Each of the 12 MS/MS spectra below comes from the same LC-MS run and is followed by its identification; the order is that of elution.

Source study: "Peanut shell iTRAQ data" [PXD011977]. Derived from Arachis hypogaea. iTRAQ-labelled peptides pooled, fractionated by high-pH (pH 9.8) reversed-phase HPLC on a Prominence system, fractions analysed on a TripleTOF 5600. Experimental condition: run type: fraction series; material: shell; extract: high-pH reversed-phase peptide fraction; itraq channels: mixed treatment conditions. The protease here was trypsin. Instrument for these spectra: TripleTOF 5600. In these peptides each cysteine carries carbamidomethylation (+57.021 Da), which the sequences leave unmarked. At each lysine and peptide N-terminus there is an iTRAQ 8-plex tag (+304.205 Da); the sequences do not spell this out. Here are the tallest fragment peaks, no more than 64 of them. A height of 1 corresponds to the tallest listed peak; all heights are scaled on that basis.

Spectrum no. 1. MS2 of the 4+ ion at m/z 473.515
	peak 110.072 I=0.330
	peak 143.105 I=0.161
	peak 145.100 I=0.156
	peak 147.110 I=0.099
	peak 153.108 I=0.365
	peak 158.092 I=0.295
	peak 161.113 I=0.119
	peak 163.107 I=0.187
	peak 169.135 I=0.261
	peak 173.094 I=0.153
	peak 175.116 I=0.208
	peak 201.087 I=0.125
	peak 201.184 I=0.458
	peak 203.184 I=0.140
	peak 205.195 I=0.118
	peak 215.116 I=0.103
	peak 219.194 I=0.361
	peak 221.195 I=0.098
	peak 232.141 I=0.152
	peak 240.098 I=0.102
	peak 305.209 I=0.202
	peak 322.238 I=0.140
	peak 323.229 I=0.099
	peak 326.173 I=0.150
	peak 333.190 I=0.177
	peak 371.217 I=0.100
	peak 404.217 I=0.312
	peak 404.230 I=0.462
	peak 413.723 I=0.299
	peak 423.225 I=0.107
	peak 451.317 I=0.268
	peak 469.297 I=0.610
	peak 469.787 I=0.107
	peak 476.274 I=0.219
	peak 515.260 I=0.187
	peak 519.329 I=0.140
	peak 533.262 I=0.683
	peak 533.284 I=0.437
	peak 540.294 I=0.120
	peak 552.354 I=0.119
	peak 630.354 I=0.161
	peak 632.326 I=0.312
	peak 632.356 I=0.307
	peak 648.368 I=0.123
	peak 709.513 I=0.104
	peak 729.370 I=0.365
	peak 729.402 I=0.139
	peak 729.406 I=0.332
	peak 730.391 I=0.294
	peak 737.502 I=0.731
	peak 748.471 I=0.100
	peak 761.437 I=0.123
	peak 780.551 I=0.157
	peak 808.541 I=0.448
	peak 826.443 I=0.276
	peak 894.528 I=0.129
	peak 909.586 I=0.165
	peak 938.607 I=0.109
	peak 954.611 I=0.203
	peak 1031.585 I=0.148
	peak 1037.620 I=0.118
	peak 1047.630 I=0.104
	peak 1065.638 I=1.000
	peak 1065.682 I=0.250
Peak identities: 1065.64 -> b4+, 737.50 -> b1+, 533.26 -> y5+, 469.30 -> b3++, 404.23 -> y4+, 808.54 -> b2+, 632.33 -> y6+, 413.72 -> y8++, 158.09 -> y1-NH3+, 826.44 -> y8+, 175.12 -> y1+, 305.21 -> intact tag, 515.26 -> y5-H2O+, 333.19 -> y3+, 909.59 -> a3+, 780.55 -> a2+, 232.14 -> y2+, 729.40 -> y7+, 201.09 -> internal AE, 1047.63 -> b4-H2O+, 709.51 -> a1+, 215.12 -> y2-NH3+
Peptide call: KAEQPPVEATGR (99%)
Calculated mass: 1890.0784 Da; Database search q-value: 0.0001; Order taken from the database: none

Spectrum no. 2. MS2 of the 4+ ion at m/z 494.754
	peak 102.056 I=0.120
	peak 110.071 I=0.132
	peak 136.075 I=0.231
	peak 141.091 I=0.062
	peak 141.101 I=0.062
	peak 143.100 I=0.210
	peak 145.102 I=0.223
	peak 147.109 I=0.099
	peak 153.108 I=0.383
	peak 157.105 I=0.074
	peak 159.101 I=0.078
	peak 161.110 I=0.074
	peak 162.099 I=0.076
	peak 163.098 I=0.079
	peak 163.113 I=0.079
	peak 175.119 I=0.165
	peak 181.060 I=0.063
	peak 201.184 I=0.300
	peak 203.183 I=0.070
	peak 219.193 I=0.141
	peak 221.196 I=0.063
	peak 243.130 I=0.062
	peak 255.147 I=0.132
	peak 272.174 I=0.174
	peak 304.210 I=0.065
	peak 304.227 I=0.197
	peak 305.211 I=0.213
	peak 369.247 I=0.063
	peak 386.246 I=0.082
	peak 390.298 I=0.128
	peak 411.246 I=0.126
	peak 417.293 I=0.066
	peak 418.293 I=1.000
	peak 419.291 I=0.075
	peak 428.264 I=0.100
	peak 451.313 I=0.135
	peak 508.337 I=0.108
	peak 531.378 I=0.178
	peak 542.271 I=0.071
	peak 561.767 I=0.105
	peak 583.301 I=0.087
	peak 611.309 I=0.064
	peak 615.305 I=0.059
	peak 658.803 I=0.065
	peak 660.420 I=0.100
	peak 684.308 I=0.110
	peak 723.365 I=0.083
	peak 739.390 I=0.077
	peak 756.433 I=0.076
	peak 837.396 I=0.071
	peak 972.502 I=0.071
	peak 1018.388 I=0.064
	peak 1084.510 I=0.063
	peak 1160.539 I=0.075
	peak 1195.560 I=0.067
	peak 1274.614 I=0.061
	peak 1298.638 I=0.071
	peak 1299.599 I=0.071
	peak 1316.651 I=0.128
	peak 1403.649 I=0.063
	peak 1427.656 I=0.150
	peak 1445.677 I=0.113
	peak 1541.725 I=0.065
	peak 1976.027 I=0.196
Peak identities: 418.29 -> b1+, 305.21 -> intact tag, 531.38 -> b2+, 272.17 -> y2+, 175.12 -> y1+, 1427.66 -> y12-H2O+, 255.15 -> y2-NH3+, 390.30 -> a1+, 1316.65 -> y11+, 411.25 -> y3-NH3+, 102.06 -> imm E, 1445.68 -> y12+, 660.42 -> b3+, 428.26 -> y3+, 583.30 -> y5-NH3+, 739.39 -> y6-NH3+, 756.43 -> y6+, 542.27 -> y9-H2O++, 1299.60 -> y11-NH3+, 972.50 -> y8+, 1298.64 -> y11-H2O+, 1541.73 -> y13-NH3+, 1084.51 -> y9-NH3+, 615.31 -> y10++
Peptide call: LIESQETDRGDRPR (99%)
Calculated mass: 1975.0390 Da; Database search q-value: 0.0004; Order taken from the database: Q5-E6, T7-D8, R9-D11

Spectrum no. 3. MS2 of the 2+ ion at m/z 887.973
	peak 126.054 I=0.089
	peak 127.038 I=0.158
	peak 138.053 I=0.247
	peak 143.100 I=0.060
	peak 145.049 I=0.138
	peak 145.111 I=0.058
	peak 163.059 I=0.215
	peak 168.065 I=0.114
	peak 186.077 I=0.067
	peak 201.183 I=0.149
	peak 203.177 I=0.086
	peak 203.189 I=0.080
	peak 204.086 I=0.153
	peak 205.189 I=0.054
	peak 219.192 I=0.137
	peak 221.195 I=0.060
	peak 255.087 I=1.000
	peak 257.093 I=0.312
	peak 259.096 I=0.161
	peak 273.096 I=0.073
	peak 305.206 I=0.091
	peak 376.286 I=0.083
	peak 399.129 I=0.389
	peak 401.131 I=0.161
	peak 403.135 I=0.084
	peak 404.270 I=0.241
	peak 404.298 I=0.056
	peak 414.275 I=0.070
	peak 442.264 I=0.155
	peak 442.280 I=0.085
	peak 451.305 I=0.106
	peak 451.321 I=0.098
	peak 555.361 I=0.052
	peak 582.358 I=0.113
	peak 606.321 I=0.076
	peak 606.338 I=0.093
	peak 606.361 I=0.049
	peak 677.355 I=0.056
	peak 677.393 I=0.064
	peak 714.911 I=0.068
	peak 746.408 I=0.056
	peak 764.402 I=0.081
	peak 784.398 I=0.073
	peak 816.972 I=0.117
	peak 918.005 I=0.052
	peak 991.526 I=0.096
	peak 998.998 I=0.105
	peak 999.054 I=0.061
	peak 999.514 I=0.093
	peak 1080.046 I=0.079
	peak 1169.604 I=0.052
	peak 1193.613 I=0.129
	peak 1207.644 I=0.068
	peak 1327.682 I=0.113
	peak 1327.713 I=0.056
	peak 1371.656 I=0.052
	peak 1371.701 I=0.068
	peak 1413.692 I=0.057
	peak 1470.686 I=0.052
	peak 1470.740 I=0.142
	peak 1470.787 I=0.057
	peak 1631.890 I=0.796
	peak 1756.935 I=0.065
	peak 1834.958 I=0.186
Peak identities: 1193.61 -> b9+, 582.36 -> y2+, 451.32 -> y1+, 991.53 -> b7+, 606.34 -> b3+, 376.29 -> a1+, 764.40 -> b5+, 784.40 -> y4+, 746.41 -> b5-H2O+, 1371.66 -> y10+, 1169.60 -> y8+
Peptide call: VSDASVQSDMK (90%)
Calculated mass: 1773.9392 Da; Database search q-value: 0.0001; From protein: Heat shock cognate 70 kDa protein (Ahy_A04g017187, A0A445DA98); Residues: 81-91; Order taken from the database: S2-D3, A4-S5, V6-Q7, S8-D9

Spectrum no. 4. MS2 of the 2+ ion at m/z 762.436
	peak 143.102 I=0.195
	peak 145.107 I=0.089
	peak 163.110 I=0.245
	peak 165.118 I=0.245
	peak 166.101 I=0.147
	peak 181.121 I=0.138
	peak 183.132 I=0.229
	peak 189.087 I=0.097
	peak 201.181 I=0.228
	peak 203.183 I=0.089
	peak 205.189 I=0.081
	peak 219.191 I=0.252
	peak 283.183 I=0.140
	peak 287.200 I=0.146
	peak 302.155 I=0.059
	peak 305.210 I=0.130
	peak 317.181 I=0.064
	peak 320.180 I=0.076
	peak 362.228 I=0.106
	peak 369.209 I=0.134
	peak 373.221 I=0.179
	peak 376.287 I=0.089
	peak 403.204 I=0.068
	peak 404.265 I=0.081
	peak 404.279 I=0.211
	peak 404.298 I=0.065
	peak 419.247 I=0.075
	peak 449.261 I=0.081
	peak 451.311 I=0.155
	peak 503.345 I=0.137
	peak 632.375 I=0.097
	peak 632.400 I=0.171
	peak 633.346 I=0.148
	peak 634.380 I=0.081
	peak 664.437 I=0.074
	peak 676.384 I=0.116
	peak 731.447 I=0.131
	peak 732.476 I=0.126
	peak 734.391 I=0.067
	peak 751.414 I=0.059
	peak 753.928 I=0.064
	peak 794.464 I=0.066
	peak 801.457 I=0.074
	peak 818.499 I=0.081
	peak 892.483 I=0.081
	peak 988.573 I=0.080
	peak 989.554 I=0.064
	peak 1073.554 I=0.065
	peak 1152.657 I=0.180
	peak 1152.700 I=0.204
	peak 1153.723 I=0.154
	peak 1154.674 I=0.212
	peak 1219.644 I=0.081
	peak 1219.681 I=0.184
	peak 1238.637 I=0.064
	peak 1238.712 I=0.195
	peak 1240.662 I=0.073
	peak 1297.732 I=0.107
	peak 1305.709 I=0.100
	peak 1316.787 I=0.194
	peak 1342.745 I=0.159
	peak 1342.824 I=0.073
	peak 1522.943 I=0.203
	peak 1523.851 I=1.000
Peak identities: 1523.85 -> precursor+, 451.31 -> y1+, 305.21 -> intact tag, 676.38 -> b4+, 362.23 -> b1+, 449.26 -> b2+, 892.48 -> b6-H2O+, 1073.55 -> b7+, 753.93 -> precursor-NH3++
Peptide call: GSLNFSYK (90%)
Calculated mass: 1522.8605 Da; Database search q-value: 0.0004; Order taken from the database: L3-N4, F5-Y7

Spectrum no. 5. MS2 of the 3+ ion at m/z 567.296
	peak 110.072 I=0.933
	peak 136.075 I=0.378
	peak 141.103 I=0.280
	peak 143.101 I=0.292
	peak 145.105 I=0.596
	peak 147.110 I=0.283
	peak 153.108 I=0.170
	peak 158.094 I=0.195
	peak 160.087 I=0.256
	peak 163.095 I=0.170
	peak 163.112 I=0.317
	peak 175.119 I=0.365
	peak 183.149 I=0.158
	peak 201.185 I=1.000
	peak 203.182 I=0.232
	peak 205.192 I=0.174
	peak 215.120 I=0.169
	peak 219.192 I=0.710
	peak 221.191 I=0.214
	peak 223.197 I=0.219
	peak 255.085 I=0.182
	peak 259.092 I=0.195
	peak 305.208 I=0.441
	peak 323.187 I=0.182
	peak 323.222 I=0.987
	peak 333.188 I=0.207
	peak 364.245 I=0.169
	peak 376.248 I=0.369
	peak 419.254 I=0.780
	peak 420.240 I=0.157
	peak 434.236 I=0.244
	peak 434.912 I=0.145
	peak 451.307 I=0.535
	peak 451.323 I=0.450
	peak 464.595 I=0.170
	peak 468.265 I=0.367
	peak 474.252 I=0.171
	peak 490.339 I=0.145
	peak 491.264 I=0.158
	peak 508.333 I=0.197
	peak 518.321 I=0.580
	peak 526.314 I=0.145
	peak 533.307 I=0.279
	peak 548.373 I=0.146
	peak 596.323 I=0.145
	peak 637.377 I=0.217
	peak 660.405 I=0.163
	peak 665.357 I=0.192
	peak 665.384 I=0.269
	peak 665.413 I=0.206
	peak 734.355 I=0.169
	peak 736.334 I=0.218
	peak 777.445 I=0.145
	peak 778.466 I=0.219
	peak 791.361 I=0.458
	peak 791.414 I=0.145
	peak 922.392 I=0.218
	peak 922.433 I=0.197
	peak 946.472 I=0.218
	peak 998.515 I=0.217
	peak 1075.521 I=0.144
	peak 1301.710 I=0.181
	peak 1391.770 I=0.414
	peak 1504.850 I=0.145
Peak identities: 419.25 -> b1+, 518.32 -> b2+, 791.36 -> y9+, 175.12 -> y1+, 665.38 -> b3+, 434.24 -> y4+, 778.47 -> b4+, 922.39 -> y10+, 158.09 -> y1-NH3+, 734.36 -> y8+, 491.26 -> y5+, 490.34 -> a2+
Peptide call: NVFIMGGGEGSTAR (99%)
Calculated mass: 1698.8666 Da; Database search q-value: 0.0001; Order taken from the database: G7-E9, S11-A13

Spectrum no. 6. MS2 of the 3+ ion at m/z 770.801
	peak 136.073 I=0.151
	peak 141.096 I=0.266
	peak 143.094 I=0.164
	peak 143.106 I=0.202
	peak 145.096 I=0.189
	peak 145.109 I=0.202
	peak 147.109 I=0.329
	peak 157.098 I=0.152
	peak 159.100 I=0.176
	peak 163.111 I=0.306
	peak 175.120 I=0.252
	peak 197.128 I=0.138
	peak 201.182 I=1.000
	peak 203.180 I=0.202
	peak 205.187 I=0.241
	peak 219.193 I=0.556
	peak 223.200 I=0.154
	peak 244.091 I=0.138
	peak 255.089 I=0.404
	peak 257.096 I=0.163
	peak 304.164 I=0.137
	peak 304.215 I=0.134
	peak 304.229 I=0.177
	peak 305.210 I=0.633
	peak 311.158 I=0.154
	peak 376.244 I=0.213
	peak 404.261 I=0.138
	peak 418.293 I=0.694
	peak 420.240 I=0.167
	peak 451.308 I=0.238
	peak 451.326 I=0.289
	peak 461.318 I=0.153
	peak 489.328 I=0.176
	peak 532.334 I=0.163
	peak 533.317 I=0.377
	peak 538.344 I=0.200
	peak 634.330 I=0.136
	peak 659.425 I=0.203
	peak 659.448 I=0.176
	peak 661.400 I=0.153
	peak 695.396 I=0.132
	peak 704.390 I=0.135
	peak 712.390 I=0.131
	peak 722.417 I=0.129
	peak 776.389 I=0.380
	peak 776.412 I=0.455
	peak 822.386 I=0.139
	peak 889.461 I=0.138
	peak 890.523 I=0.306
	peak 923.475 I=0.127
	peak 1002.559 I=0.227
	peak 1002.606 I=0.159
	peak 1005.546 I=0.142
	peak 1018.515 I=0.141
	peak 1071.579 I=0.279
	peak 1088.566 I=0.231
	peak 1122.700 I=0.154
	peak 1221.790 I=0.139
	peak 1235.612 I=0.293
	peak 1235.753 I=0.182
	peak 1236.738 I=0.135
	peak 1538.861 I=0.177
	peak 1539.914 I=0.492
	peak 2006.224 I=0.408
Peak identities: 418.29 -> b1+, 305.21 -> intact tag, 776.41 -> b4+, 533.32 -> b2+, 451.33 -> y1+, 1071.58 -> b7-H2O+, 1002.56 -> b6+, 1221.79 -> y6+
Peptide call: LDQDILSPLAGKK (99%)
Calculated mass: 2309.4087 Da; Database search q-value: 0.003; From protein: Uncharacterized protein (Ahy_A05g022374, A0A445D0L3); Residues: 235-247; Order taken from the database: Q3-D4, P8-K12

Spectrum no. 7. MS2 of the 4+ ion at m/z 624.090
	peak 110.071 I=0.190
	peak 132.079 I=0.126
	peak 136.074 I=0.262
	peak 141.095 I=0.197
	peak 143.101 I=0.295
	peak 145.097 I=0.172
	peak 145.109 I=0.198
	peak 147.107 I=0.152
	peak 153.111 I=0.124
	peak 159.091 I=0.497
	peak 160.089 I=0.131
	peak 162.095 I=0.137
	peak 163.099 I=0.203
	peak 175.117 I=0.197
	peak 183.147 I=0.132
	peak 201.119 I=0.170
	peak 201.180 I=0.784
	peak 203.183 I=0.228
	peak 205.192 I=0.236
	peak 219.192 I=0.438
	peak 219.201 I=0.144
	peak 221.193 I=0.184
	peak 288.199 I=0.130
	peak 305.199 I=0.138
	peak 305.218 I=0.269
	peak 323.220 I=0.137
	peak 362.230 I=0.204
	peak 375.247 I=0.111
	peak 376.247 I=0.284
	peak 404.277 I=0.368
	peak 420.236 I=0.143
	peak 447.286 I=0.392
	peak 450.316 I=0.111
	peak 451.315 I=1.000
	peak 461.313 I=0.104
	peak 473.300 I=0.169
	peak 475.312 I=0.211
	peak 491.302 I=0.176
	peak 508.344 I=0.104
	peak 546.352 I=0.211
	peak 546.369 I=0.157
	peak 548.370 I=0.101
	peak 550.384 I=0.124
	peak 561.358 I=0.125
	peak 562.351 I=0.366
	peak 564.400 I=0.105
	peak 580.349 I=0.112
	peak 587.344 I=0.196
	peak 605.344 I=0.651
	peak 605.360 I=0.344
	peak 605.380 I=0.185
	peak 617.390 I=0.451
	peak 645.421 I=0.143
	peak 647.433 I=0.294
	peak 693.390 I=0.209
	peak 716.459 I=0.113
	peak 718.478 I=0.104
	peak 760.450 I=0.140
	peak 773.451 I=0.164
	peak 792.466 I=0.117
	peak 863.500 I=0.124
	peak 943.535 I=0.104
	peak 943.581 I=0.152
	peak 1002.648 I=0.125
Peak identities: 451.32 -> y1+, 404.28 -> b1+, 605.36 -> b3+, 647.43 -> y3+, 587.34 -> b3-H2O+, 473.30 -> b2-H2O+, 773.45 -> b5+, 550.38 -> y2+, 718.48 -> y4+
Peptide call: VSNPAGGQSNILFGEAPVK (90%)
Calculated mass: 2492.3848 Da; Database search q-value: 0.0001; Order taken from the database: S2-N3, P4-A5, G6-E15

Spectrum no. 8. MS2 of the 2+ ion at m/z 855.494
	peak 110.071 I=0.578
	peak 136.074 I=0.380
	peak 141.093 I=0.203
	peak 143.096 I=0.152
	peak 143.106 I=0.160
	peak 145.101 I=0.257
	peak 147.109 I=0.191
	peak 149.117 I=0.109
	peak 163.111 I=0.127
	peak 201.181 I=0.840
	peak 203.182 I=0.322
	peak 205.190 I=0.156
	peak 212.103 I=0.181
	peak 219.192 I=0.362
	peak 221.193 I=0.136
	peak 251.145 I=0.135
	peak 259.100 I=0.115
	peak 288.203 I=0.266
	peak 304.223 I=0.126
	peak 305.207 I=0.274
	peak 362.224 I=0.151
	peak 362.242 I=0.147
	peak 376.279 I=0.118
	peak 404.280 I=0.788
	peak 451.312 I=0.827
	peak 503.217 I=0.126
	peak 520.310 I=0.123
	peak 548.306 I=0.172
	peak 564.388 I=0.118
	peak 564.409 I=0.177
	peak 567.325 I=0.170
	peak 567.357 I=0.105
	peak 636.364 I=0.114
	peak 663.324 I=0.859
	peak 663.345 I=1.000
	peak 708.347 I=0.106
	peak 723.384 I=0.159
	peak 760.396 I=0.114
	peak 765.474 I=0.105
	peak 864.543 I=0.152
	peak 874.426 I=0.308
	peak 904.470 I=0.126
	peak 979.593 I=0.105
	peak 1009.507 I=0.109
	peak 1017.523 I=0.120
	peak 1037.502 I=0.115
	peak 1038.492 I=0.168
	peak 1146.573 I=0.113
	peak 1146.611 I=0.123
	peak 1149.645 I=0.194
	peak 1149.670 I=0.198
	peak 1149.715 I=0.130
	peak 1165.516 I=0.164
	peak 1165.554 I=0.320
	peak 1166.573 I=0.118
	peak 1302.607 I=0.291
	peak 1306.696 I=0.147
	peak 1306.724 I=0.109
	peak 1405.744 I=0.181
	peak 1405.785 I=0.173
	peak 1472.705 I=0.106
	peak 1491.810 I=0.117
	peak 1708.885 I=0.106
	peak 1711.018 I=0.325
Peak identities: 451.31 -> y1+, 404.28 -> b1+, 136.07 -> imm Y, 564.41 -> y2+, 723.38 -> b4-H2O+, 904.47 -> b5+, 520.31 -> y6-NH3++, 1146.61 -> b7+, 376.28 -> a1+, 636.36 -> b3-H2O+, 1306.72 -> y8+
Peptide call: VYSSYLELK (99%)
Calculated mass: 1708.9861 Da; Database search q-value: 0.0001; From protein: Aconitate hydratase (Ahy_Scaffold1g107159, A0A444WUR2); Residues: 360-368; Order taken from the database: Y2-Y5, L6-E7

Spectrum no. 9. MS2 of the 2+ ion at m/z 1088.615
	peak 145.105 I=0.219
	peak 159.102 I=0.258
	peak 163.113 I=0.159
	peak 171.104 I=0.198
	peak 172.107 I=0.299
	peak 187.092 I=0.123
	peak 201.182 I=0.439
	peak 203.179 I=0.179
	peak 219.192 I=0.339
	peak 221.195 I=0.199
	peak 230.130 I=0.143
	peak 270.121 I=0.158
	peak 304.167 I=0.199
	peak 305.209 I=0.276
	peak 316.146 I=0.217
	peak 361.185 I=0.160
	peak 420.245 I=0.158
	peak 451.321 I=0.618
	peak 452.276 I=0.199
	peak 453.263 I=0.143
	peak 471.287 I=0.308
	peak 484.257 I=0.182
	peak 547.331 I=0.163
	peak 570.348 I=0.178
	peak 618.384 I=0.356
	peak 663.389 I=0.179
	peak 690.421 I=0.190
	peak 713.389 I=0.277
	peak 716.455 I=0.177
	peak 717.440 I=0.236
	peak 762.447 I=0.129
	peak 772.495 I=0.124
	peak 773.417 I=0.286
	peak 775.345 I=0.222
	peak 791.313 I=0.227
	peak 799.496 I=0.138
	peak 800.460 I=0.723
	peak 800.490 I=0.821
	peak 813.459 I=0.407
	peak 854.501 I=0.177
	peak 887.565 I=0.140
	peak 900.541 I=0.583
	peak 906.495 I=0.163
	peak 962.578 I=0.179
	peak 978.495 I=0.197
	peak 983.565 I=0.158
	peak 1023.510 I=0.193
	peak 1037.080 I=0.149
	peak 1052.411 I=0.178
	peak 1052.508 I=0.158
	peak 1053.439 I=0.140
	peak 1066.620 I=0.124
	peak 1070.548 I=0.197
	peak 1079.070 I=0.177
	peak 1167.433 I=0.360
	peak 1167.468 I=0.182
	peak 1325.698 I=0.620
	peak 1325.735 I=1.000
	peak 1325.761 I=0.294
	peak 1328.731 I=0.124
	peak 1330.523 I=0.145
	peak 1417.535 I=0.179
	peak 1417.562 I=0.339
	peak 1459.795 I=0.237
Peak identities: 451.32 -> y1+, 618.38 -> b3+, 1459.80 -> y9+, 717.44 -> b4+, 854.50 -> b5+, 547.33 -> b2+, 983.57 -> b6+
Peptide call: LEAVHEQLMEQIK (90%)
Calculated mass: 2175.2183 Da; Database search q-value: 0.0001; Order taken from the database: L1-E2, Q7-I12

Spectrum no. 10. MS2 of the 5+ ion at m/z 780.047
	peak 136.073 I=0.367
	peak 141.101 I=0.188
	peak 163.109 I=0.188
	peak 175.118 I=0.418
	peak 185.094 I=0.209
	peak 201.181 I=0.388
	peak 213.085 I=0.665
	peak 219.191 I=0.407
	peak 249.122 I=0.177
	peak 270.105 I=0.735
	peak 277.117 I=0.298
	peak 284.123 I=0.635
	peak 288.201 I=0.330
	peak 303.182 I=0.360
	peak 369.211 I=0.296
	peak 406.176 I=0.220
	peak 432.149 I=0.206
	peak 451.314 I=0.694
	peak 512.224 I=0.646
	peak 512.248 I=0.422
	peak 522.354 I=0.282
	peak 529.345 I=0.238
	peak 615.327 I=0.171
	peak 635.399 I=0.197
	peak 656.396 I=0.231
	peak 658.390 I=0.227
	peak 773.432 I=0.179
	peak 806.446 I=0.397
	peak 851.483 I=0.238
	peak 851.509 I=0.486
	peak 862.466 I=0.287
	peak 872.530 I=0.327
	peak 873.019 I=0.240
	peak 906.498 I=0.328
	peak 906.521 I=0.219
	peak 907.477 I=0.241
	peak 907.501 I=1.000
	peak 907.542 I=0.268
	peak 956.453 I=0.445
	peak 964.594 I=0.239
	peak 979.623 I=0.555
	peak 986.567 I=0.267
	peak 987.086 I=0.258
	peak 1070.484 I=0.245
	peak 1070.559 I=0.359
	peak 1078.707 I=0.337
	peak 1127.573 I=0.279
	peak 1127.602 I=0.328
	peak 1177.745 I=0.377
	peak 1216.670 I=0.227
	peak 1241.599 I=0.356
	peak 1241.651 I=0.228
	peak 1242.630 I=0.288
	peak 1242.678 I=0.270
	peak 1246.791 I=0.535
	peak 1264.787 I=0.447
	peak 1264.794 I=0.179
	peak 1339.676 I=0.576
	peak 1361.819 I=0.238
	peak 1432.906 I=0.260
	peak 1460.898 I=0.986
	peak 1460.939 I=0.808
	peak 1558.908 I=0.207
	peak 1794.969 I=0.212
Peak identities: 1460.94 -> b8+, 451.31 -> y1+, 284.12 -> internal PAD, 979.62 -> b3+, 1246.79 -> b6-H2O+, 851.51 -> y5+, 1078.71 -> b4+, 872.53 -> b11++, 862.47 -> y13-NH3++, 522.35 -> y2+, 986.57 -> b13++, 964.59 -> y6+, 656.40 -> y9++, 906.52 -> y14++, 1794.97 -> y14-NH3+, 1264.79 -> b6+
Peptide call: KLEVVSPVPADIDIANSVEPLHISEIAK (90%)
Calculated mass: 3895.2438 Da; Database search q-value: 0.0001; Order taken from the database: K1-E3, V5-S6, P7-V8, P9-D11, I12-D13, A15-E19, P20-H22, S24-I26

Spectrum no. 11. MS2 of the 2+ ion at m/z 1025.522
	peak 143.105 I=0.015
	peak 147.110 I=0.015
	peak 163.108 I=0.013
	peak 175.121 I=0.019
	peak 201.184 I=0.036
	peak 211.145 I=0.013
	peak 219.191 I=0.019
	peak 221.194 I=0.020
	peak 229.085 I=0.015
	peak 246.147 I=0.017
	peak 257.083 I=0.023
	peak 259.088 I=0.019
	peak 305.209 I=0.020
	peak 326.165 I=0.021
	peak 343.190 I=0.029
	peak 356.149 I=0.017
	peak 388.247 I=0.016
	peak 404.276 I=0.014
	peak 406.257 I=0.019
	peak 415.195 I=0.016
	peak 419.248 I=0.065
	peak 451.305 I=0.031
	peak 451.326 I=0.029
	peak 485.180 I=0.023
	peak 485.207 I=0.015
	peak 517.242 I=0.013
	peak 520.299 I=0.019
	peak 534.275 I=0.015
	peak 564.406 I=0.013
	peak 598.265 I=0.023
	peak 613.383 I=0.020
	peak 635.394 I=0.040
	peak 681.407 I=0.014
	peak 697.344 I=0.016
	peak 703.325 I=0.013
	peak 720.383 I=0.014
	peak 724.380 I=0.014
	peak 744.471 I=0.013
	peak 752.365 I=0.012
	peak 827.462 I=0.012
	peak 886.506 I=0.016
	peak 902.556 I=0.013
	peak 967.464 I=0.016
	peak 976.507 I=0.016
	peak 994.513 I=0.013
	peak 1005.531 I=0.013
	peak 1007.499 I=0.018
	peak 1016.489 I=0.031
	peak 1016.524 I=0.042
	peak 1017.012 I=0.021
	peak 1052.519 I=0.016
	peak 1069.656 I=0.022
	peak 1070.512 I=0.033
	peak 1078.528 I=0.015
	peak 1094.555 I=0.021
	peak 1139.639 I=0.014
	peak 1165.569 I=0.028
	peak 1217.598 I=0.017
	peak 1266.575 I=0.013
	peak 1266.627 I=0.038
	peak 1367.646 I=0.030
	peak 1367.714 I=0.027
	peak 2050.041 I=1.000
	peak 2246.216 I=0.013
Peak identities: 2050.04 -> precursor+, 419.25 -> y3+, 1016.52 -> precursor-H2O++, 1266.63 -> y10+, 1165.57 -> y9+, 1017.01 -> precursor-NH3++, 1094.56 -> y8+, 175.12 -> y1+, 406.26 -> b1+, 520.30 -> b3+, 1217.60 -> b9+, 1052.52 -> b8-H2O+, 534.28 -> y4+, 517.24 -> y4-NH3+, 703.33 -> y5-NH3+
Peptide call: TGGYTTANFIWDLMR (99%)
Calculated mass: 2049.0297 Da; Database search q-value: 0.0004; Order taken from the database: Y4-T5, N8-F9, I10-W11, L13-M14

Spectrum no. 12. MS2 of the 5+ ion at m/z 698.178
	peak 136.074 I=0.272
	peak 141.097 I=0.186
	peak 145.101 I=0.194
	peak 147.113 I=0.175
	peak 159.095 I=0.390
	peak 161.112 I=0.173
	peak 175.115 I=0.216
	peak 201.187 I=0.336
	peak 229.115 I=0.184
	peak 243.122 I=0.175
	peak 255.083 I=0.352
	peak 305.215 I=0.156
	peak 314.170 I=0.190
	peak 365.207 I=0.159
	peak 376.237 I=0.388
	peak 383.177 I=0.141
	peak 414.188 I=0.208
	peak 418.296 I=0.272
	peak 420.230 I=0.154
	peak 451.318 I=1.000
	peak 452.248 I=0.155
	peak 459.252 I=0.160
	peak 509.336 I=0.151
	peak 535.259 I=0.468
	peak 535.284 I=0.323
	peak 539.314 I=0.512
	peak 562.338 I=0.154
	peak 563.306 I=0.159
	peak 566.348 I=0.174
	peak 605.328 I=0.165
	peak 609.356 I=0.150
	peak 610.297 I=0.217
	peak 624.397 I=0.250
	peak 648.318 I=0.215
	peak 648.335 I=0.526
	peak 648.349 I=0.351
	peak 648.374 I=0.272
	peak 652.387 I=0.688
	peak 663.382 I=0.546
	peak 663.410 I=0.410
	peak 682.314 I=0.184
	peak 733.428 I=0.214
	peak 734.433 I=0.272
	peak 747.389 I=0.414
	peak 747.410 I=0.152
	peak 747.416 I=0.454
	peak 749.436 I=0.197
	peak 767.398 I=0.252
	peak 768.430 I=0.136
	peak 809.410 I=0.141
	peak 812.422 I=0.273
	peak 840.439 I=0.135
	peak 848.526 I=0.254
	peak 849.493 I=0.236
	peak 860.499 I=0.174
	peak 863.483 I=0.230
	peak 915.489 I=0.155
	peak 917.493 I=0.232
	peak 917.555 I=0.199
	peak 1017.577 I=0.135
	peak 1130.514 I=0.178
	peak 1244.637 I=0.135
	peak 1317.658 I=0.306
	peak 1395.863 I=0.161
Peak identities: 451.32 -> y1+, 535.26 -> b2+, 747.42 -> b4+, 648.35 -> b3+, 734.43 -> y4+, 863.48 -> y5+, 314.17 -> internal LEA, 566.35 -> y2+, 860.50 -> b5+
Peptide call: DDLVIGAGSNAGALLVDGLGDGILLEAPDK (90%)
Calculated mass: 3485.9079 Da; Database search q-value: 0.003; Order taken from the database: D1-D2, G6-L25, A27-P28